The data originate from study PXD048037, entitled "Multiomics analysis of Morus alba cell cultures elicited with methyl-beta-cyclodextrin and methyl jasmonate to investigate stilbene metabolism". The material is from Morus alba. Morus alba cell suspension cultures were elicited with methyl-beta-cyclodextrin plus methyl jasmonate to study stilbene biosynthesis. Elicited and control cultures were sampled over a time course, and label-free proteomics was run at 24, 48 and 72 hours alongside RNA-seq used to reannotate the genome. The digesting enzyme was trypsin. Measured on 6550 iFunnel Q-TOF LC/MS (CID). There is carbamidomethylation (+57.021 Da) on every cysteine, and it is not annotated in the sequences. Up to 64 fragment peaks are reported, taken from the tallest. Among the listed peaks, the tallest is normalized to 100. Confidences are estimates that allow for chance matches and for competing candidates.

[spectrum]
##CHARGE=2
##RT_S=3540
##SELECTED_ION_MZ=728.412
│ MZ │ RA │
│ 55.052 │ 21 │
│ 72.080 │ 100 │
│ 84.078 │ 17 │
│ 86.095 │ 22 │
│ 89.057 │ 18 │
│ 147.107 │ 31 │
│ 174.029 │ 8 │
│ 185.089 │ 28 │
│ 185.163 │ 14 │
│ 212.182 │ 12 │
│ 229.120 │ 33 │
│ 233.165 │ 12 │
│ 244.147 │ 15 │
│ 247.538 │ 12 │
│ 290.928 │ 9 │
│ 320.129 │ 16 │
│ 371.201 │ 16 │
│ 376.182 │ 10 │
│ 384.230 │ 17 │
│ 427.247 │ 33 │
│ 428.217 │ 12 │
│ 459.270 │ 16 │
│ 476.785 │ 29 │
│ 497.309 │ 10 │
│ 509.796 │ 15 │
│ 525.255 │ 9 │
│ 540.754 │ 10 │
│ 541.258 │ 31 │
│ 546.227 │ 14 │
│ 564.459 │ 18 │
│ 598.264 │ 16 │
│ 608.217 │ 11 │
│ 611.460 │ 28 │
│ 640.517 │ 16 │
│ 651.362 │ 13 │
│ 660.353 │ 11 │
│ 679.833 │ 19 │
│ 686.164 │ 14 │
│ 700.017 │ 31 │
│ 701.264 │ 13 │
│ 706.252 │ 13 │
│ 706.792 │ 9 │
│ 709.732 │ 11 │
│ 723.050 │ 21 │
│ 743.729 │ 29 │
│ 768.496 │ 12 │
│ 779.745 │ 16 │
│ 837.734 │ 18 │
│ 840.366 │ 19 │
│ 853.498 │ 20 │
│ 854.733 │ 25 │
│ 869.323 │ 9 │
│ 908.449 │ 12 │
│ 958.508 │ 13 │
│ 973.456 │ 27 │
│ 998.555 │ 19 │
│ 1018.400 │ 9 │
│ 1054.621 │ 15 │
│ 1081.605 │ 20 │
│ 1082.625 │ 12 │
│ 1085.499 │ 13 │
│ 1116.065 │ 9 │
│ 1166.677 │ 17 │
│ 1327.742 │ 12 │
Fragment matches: 72.08 = immonium V, 427.25 = b8(2+), 476.79 = b9(2+), 86.10 = immonium L/I, 853.50 = b8, 1081.61 = b10, 384.23 = b3, 428.22 = internal NLEA, 660.35 = y6
Best candidate: RLNLEAVGVELDK
Estimated confidence: 0.90
Runners-up: nothing close
Modifications: none | Formula: C63H110N18O21 | Monoisotopic mass: 1454.8093 Da | Matched intensity: 23% | Observed mass: 1454.809 Da